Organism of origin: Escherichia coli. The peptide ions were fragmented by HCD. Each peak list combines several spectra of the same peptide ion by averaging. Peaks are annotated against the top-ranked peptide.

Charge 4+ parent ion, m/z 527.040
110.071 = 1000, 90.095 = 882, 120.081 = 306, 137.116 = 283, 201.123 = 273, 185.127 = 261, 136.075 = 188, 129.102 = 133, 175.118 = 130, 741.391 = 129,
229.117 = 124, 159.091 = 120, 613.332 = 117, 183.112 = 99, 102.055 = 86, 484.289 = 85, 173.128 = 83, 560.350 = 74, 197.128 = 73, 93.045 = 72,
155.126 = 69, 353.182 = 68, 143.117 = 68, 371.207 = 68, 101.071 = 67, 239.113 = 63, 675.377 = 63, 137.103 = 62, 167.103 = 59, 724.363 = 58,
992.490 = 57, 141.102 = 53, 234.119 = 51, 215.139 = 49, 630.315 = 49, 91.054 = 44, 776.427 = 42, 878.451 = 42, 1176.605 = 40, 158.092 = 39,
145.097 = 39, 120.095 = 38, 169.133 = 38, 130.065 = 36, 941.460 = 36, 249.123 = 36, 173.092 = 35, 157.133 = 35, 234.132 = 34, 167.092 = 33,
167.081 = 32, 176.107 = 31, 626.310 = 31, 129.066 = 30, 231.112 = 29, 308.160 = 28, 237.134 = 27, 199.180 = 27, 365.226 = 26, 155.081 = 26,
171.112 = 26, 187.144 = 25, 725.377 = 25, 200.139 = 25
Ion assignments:
185.127,y1 +R(+10)
371.207,y2 +W
484.289,y3 +I
613.332,y4 +E
741.391,y5 +Q
878.451,y6 +H
992.490,y7 +N
1176.605,y9 +AI
365.226,b3 +K(+8)DI
724.363,y5-NH3
234.132,b2-H2O
101.071,imm Q
102.055,imm E
110.071,imm H
159.091,imm W
725.377,y5-NH3 isotope
Best candidate: K(+8)DILNVHTAINHQEIWR(+10) 99%
Mods: a heavy SILAC label on K1 and a heavy SILAC label on R17; Calculated mass: 2104.1297 Da; Intensity explained: 35%; Taxon: Escherichia coli; Stretches of unproven order: K1-I3, L4-T8, A9-I10